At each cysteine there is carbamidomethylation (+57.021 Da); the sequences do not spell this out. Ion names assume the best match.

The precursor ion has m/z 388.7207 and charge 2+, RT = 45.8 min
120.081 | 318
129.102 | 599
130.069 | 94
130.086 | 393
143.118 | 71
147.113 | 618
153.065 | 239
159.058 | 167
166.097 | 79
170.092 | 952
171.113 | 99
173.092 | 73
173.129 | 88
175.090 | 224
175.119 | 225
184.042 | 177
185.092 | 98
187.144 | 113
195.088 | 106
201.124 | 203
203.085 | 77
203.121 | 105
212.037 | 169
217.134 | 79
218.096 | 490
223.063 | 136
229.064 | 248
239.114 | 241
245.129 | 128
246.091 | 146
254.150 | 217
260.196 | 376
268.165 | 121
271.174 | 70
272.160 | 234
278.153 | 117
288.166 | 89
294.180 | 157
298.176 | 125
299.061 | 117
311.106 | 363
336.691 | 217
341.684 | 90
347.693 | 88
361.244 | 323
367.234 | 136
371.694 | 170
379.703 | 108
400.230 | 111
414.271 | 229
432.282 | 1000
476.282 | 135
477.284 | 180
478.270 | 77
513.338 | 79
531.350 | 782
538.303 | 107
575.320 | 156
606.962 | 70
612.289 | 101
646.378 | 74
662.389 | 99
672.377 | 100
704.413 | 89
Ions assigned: 432.28: y4, 531.35: y5, 147.11: y1, 129.10: y1-H2O, 218.10: a2, 130.09: y1-NH3, 260.20: y2, 361.24: y3, 229.06: b2-NH3, 272.16: internal-VAT, 414.27: y4-H2O, 254.15: internal-VAT-H2O, 246.09: b2, 662.39: y6, 513.34: y5-H2O
Matches: {"NMVATLK": 0.99}
Calculated mass: 775.4262 Da | Mass error: +0.8 ppm | Share of listed intensity explained: 44% | Bond coverage: 6 of 6 | Order taken from the database: none

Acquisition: Digest: trypsin. The peptide ions were fragmented by HCD; the mass spectrometer was Q Exactive.